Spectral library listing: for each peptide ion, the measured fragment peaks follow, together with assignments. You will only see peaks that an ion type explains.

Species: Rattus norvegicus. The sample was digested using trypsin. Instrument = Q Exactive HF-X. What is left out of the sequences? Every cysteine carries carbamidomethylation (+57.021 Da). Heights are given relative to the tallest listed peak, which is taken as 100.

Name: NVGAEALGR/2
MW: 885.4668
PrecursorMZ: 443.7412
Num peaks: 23
72.081 37 imm. V
84.045 2 imm. E-H2O
86.097 18 imm. L/I
87.055 5 a1
102.055 2 imm. E
112.087 3 imm. R-NH3
129.102 5 int. VG-CO
157.097 2 int. VG
158.092 3 y1-NH3
175.119 11 y1
185.128 2 int. AL
186.123 100 a2
214.118 20 b2
232.140 3 y2
258.108 3 int. GAE
271.140 4 b3
328.197 2 y3-NH3
329.144 3 int. GAEA
345.224 2 y3
416.261 8 y4
545.304 8 y5
616.341 6 y6
673.361 45 y7
ID confidence: confident, 99%